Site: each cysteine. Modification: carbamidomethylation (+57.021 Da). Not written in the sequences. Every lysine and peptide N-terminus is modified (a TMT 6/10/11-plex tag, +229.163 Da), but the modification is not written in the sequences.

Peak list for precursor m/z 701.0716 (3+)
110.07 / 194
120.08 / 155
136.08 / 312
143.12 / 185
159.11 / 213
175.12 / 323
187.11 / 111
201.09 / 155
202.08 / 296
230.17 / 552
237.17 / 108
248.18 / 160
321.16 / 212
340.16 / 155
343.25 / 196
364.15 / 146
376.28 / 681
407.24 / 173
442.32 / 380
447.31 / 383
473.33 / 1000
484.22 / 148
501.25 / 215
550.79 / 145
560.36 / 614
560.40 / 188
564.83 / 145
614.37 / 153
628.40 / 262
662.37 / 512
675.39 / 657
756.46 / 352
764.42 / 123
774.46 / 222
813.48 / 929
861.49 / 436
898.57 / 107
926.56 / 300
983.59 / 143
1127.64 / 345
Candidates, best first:
1. LVWQGIGSGISVDSPK	99%
Molecular formula: C90[13C]8H159N21[15N]2O27
Calculated monoisotopic mass: 2100.1985 Da
Backbone bonds with an ion: 14 of 15
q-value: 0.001
Measured neutral mass: 2100.193 Da
Order not fixed by the main ion series: S8-G9
Assignments: 159.11 -> int SV-CO | 187.11 -> int SV | 230.17 -> tag ion | 237.17 -> y2^2+ | 343.25 -> b1 | 376.28 -> y1 | 442.32 -> b2 | 473.33 -> y2 | 560.36 -> y3 | 628.40 -> b3 | 675.39 -> y4 | 756.46 -> b4 | 774.46 -> y5 | 813.48 -> b5 | 861.49 -> y6 | 898.57 -> a6 | 926.56 -> b6 | 983.59 -> b7 | 1127.64 -> b9

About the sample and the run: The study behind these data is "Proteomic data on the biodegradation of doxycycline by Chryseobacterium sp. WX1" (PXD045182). The analysed material came from Chryseobacterium sp. P567. A doxycycline-degrading bacterium, Chryseobacterium sp. WX1, was studied to understand the molecular basis of doxycycline degradation. Cells were grown in triplicate in degradation medium with or without doxycycline (50 mg/L) for 24 h, and proteomes were compared by TMT-labelled quantitative proteomics, with the pooled TMT sample fractionated into 14 runs. Experimental condition: strain: WX1; material: cells; time: 24 h; medium: doxycycline degradation medium. The proteins underwent trypsin digestion. The peptide ions were fragmented by HCD; the mass spectrometer was Orbitrap Exploris 480.